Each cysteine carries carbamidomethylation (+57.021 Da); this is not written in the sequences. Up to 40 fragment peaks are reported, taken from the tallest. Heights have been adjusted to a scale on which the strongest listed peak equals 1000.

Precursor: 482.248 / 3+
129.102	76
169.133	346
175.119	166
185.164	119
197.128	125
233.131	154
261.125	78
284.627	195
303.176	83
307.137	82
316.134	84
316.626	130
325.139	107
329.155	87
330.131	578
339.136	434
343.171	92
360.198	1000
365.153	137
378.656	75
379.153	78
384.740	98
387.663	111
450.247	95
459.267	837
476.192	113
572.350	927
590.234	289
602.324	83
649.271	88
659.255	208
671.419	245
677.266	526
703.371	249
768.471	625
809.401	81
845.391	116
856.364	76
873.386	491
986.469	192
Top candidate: RGDM[+15.9949]NSPVLVGGAR (almost certain)
Modified residues: oxidation on M4
Elemental formula: C58H101N21O20S
Calculated monoisotopic mass: 1443.7252 Da
Matched intensity: 83%
Bond coverage: 10 of 13
Stretches of unproven order: R1-D3, G12-A13
Peak identities:
129.102	76 <?>
169.133	346 <internal PV-28>
175.119	166 <y1>
185.164	119 <?>
197.128	125 <internal PV>
233.131	154 <?>
261.125	78 <?>
284.627	195 <?>
303.176	83 <y3>
307.137	82 <?>
316.134	84 <?>
316.626	130 <?>
325.139	107 <?>
329.155	87 <b3>
330.131	578 <b6-18(2+)>
339.136	434 <b6(2+)>
343.171	92 <y4-17>
360.198	1000 <y4>
365.153	137 <?>
378.656	75 <b7-18(2+)>
379.153	78 <b7-17(2+)>
384.740	98 <y8(2+)>
387.663	111 <b7(2+)>
450.247	95 <?>
459.267	837 <y5>
476.192	113 <b4>
572.350	927 <y6>
590.234	289 <b5>
602.324	83 <?>
649.271	88 <a6>
659.255	208 <b6-18>
671.419	245 <y7>
677.266	526 <b6>
703.371	249 <?>
768.471	625 <y8>
809.401	81 <?>
845.391	116 <a8>
856.364	76 <b8-17>
873.386	491 <b8>
986.469	192 <b9>

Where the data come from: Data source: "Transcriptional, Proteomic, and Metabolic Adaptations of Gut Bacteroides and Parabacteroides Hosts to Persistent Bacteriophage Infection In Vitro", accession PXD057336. Cleaved with trypsin. The instrument in this experiment was Orbitrap Exploris 480; ions were fragmented by HCD.